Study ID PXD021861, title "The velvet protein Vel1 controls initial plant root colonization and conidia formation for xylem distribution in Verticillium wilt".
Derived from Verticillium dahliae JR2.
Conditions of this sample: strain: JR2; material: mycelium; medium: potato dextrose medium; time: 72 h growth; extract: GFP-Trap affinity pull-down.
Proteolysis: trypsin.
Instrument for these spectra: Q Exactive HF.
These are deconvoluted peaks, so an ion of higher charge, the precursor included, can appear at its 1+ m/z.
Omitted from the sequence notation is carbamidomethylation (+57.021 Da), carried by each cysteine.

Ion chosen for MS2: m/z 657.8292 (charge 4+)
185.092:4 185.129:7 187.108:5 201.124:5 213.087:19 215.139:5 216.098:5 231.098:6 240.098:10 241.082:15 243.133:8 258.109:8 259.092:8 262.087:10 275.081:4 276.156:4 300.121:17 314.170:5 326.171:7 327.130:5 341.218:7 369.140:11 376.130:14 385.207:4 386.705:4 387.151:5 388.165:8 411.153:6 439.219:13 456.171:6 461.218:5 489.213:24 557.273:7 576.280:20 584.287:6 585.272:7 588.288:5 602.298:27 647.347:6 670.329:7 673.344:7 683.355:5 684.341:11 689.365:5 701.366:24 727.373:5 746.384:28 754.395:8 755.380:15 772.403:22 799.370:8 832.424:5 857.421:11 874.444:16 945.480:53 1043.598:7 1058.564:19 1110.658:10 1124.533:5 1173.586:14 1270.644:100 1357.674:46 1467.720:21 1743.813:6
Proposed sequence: TCNLLVAIEEQSPDIAQGLHYEK (very strong)
PTMs: only the fixed ones; Chemical formula: C114H182N30O39S; Precursor mass error: -0.9 ppm; Cleavages seen: 18 of 22; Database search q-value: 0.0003; Residues the ladder does not order: T1-C2, E9-Q11, E22-K23
Identified fragments:
185.092 4 SP internal
185.129 7 AI internal
187.108 5 ?
201.124 5 ?
213.087 19 PD internal
215.139 5 IE-CO internal
216.098 5 QS internal
231.098 6 EE-CO internal
240.098 10 EQ-H2O internal
241.082 15 EE-H2O internal
243.133 8 IE internal
258.109 8 EQ internal
259.092 8 EE internal
262.087 10 b2+
275.081 4 CN internal
276.156 4 y2+
300.121 17 SPD internal
314.170 5 AIE internal
326.171 7 PDI internal
327.130 5 ?
341.218 7 NLL internal
369.140 11 EEQ-H2O internal
376.130 14 b3+
385.207 4 ?
386.705 4 ?
387.151 5 EEQ internal
388.165 8 CNL internal
411.153 6 ?
439.219 13 y3+
456.171 6 ?
461.218 5 a4+
489.213 24 b4+
557.273 7 ?
576.280 20 y4+
584.287 6 b5-H2O+
585.272 7 b5-NH3+
588.288 5 ?
602.298 27 b5+
647.347 6 ?
670.329 7 ?
673.344 7 ?
683.355 5 b6-H2O+
684.341 11 b6-NH3+
689.365 5 y5+
701.366 24 b6+
727.373 5 ?
746.384 28 y6+
754.395 8 b7-H2O+
755.380 15 b7-NH3+
772.403 22 b7+
799.370 8 ?
832.424 5 ?
857.421 11 y7-NH3+
874.444 16 y7+
945.480 53 y8+
1043.598 7 ?
1058.564 19 y9+
1110.658 10 ?
1124.533 5 ?
1173.586 14 y10+
1270.644 100 y11+
1357.674 46 y12+
1467.720 21 y13-H2O+
1743.813 6 y15+